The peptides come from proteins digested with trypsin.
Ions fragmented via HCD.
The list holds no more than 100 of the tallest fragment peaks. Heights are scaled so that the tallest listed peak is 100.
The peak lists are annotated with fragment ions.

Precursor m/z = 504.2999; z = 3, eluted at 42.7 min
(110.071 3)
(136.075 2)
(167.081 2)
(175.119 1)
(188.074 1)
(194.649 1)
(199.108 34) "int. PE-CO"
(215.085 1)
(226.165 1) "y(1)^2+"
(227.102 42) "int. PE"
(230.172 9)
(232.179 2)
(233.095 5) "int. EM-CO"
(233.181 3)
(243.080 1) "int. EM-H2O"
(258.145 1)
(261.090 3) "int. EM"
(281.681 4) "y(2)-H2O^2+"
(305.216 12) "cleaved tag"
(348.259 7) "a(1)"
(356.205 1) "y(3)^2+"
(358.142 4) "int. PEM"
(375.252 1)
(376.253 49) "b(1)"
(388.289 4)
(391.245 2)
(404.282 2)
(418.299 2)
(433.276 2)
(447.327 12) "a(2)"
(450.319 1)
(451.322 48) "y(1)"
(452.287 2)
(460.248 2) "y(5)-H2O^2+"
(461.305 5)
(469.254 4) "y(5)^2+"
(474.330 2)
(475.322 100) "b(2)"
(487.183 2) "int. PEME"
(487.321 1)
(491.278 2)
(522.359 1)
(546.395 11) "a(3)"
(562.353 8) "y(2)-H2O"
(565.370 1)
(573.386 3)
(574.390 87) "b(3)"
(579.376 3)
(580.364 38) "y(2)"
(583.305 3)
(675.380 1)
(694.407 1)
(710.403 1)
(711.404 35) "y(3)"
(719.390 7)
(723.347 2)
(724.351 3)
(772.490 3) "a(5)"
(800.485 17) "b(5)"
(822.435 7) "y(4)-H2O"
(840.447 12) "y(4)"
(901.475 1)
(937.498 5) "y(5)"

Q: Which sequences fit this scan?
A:
* (tmtpro)-AVVPEMEK(tmtpro), confident

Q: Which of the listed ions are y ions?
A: y1, y2, y3, y4 and y5.

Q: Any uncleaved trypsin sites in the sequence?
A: It has none.